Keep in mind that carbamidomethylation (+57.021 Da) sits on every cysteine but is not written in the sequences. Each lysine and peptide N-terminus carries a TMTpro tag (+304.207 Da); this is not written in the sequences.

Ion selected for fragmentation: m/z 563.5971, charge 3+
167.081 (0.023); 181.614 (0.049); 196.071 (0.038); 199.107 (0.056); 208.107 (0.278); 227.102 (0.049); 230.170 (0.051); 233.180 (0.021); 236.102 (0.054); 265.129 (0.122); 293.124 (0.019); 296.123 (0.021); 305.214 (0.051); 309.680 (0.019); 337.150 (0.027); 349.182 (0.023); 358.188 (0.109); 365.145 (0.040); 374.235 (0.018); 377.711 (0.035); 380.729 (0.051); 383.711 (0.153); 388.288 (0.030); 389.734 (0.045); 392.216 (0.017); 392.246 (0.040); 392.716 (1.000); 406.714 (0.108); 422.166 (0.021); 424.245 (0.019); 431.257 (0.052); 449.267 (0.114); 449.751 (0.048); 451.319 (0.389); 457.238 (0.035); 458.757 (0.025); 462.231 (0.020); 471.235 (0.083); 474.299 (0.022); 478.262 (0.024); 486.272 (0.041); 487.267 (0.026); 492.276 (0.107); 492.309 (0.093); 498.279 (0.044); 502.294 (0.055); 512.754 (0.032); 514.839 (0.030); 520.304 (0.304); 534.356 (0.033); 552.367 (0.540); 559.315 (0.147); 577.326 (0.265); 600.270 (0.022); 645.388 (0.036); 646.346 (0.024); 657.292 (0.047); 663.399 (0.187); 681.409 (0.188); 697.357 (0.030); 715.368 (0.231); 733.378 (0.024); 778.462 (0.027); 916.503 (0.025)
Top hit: SGAGS[Phospho]S[Phospho]PETK
Estimated probability: 0.95
Not ruled out: n/a
Modified residues: phosphorylation on S5 and phosphorylation on S6 | Molecular formula: C52[13C]14H113N13[15N]4O29P2 | Theoretical neutral mass: 1687.7716 Da | Bond coverage: 8 of 9 | Protein's organism: Homo sapiens | Observed mass: 1687.769 Da | Residues the ladder does not order: none
Fragment matches: {"199.107": "internal PE-CO", "227.102": "internal PE", "305.214": "cleaved tag", "380.729": "y4-H2O++", "389.734": "y4++", "392.246": "b1", "424.245": "y5-H3PO4++", "431.257": "b2-H2O", "449.267": "b2", "451.319": "y1", "492.309": "a3", "502.294": "b3-H2O", "520.304": "b3", "534.356": "y2-H2O", "552.367": "y2", "559.315": "b4-H2O", "577.326": "b4", "646.346": "b5-H3PO4", "663.399": "y3-H2O", "681.409": "y3", "778.462": "y4"}

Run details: The sample comes from Homo sapiens. The sample: strain: RPE1; material: cells; tmt mix: wild type and Cdh1 mutant, barasertib and untreated. The digestion used trypsin. The spectra come from Orbitrap Eclipse, and fragmentation was by HCD.